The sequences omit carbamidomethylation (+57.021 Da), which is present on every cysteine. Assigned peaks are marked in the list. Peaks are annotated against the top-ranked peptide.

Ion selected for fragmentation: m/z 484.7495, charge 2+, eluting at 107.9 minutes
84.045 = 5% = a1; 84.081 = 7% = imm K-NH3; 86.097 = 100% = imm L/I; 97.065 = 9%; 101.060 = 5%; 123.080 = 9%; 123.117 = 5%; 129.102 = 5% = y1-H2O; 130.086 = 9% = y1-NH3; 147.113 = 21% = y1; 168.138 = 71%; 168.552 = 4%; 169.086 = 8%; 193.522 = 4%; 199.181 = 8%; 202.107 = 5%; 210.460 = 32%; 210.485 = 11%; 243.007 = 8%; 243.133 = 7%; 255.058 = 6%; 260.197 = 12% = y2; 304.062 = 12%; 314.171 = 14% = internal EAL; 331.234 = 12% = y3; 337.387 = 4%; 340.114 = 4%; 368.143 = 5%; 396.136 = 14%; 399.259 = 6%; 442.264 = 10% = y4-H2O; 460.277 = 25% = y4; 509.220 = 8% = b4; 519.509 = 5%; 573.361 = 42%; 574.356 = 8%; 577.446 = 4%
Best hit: [Gln->pyro-Glu]-QLM[Oxidation]HEALK (probable, 95%)
PTMs: cyclisation to pyroglutamate on the N-terminus and oxidation on M3
Calculated monoisotopic mass: 967.4797 Da
Cleavages seen: 4 of 7
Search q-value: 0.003
Neutral mass: 967.484 Da
Residues the ladder does not order: Q1-H4

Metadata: The sample was digested using trypsin. Data acquired on Q Exactive HF.